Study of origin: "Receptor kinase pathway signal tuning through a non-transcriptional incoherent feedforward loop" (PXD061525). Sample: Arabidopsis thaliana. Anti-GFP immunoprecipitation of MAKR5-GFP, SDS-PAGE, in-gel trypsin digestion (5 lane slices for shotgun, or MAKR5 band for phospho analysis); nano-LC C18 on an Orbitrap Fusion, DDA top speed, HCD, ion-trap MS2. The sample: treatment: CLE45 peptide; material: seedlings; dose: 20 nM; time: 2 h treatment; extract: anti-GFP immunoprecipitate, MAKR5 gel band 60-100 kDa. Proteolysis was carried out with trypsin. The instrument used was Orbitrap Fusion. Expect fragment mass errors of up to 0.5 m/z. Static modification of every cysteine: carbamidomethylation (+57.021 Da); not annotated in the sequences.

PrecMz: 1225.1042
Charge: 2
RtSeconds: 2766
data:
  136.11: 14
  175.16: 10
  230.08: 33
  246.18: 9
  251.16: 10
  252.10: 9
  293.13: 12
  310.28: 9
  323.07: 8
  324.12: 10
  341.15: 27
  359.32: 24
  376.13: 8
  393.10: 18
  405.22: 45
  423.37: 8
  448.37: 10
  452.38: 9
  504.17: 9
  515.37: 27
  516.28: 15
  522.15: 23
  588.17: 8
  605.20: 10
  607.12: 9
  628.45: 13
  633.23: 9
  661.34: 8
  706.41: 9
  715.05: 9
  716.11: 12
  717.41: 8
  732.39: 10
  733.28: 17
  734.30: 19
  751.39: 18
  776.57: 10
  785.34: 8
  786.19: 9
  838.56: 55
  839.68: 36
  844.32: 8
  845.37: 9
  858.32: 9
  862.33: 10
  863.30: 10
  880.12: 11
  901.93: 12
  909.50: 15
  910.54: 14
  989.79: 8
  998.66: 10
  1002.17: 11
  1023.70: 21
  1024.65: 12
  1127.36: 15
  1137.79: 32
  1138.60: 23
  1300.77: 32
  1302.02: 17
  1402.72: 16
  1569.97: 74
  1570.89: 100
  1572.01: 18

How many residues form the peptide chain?
Number of residues: 22.

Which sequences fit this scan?
DNYEQTEPATYNNAPLLGVLAR [0.99]

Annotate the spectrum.
136.11 imm(Y); 175.16 y1; 230.08 b2; 246.18 y2; 341.15 y3-H2O; 359.32 y3; 376.13 b3-NH3; 393.10 b3; 504.17 b4-H2O; 515.37 y5; 522.15 b4; 628.45 y6; 633.23 b5-NH3; 733.28 b6-H2O; 734.30 b6-NH3; 751.39 b6; 838.56 y8; 839.68 y8 iso1; 862.33 b7-H2O; 863.30 b7-NH3; 880.12 b7; 909.50 y9; 1023.70 y10; 1024.65 y10 iso1; 1137.79 y11; 1138.60 y11 iso1; 1300.77 y12; 1569.97 y15

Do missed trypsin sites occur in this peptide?
None were missed.

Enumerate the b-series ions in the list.
b2, b3, b4, b6 and b7.